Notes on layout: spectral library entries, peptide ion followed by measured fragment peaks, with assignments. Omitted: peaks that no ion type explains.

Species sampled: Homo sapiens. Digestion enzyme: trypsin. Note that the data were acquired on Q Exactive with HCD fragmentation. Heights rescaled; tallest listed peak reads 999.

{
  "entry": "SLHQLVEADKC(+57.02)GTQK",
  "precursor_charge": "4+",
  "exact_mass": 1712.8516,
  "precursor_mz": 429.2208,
  "mzs": [129.102, 130.086, 133.043, 147.113, 173.128, 201.123, 229.118, 244.129, 251.150, 257.160, 258.144, 266.124, 290.167, 319.107, 320.171, 338.182, 361.188, 379.208, 415.231, 418.700, 433.240, 445.214, 449.215, 454.218, 466.240, 509.734, 518.738, 551.331, 561.317, 562.300, 568.274, 575.257, 576.247, 579.325, 593.269, 678.392, 721.368, 836.395, 907.428],
  "intensities": [878, 284, 93, 377, 320, 140, 74, 131, 88, 81, 178, 375, 91, 70, 131, 340, 256, 127, 76, 197, 191, 86, 77, 340, 798, 760, 354, 146, 98, 121, 79, 87, 84, 999, 489, 74, 169, 205, 109],
  "label": ["y1-H2O+", "y1-NH3+", "immonium C(cam)", "y1+", "a2+", "b2+", "internal-VE", "internal-DK", "internal-LH", "y2-H2O+", "y2-NH3+", "internal-HQ", "b5++", "internal-C(+57.02)GT", "b3-H2O+", "b3+", "y6++", "internal-LHQ", "y4-H2O+", "y7++", "y4+", "y8-H2O++", "b4-NH3+", "y8++", "b4+", "y9-H2O++", "y9++", "a5+", "b5-H2O+", "b5-NH3+", "y10++", "y5-H2O+", "y5-NH3+", "b5+", "y5+", "b6+", "y6+", "y7+", "y8+"]
}
Probability: 99%

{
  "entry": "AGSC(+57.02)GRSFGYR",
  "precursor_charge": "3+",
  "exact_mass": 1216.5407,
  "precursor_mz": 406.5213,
  "mzs": [101.071, 112.087, 120.081, 129.066, 133.043, 136.076, 145.060, 158.092, 175.119, 393.207, 395.203, 421.716, 501.731, 536.247, 542.273, 545.248, 564.753, 573.758, 629.302],
  "intensities": [152, 27, 27, 185, 25, 28, 28, 65, 148, 19, 95, 201, 233, 19, 28, 517, 116, 999, 75],
  "label": ["a2+", "immonium R-NH3", "immonium F", "b2+", "immonium C(cam)", "immonium Y", "internal-GS", "y1-NH3+", "y1+", "y6++", "y3+", "y7++", "y8++", "y9-H2O++", "y4+", "y9++", "y10-H2O++", "y10++", "y5+"]
}
Probability: 99%